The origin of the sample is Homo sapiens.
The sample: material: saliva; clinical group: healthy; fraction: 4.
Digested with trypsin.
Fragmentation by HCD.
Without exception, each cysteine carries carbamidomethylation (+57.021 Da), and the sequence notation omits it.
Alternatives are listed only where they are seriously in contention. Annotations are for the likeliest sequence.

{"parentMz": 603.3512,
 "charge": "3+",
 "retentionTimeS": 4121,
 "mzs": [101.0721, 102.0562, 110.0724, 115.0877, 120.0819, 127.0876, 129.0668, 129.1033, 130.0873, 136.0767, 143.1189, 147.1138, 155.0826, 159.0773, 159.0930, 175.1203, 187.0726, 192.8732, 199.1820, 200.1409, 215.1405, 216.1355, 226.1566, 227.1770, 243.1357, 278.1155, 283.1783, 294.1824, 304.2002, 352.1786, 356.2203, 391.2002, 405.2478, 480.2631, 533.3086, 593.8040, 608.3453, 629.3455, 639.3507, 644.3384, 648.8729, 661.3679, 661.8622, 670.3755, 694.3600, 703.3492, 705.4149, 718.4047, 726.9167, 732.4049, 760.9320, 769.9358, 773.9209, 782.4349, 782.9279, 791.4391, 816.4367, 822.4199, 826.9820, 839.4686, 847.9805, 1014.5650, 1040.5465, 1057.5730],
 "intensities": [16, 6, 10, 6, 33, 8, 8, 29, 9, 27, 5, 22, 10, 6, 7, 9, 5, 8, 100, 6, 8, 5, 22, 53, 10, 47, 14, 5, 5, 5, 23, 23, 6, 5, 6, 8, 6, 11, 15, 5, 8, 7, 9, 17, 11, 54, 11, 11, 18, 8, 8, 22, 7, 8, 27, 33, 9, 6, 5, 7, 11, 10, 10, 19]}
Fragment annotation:
- y1 +K, 147.1138
- y4 +Q(+0.98)TR, 533.3086
- y5 +Q, 661.3679
- y6 +A, 732.4049
- y9 +PEV, 1057.5730
- y12²⁺ +GPK, 670.3755
- y13²⁺ +L, 726.9167
- y14²⁺ +E, 791.4391
- y15²⁺ +L, 847.9805
- b2 +LL, 227.1770
- b3 +E, 356.2203
- y1-H2O, 129.1033
- y1-NH3, 130.0873
- y5-NH3, 644.3384
- y9-NH3, 1040.5465
- y12-NH3²⁺, 661.8622
- y13-NH3²⁺, 718.4047
- y14-H2O²⁺, 782.4349
- y14-NH3²⁺, 782.9279
- y15-NH3²⁺, 839.4686
- a2, 199.1820
- int. GP-CO, 127.0876
- int. GP, 155.0826
- int. LE-CO, 215.1405
- int. PK, 226.1566
- int. LE, 243.1357
- int. GPK, 283.1783
- immonium Q, 101.0721
- immonium E, 102.0562
Peptide: LLELGPKPEVAQQ(+0.98)TRK
Conf.: probable
Alternative assignments: none in contention
Modifications: deamidation on Q13
Bond coverage: 9 of 15
Taxon: Homo sapiens
Order taken from the database: G5-K7, P8-V10, Q13-R15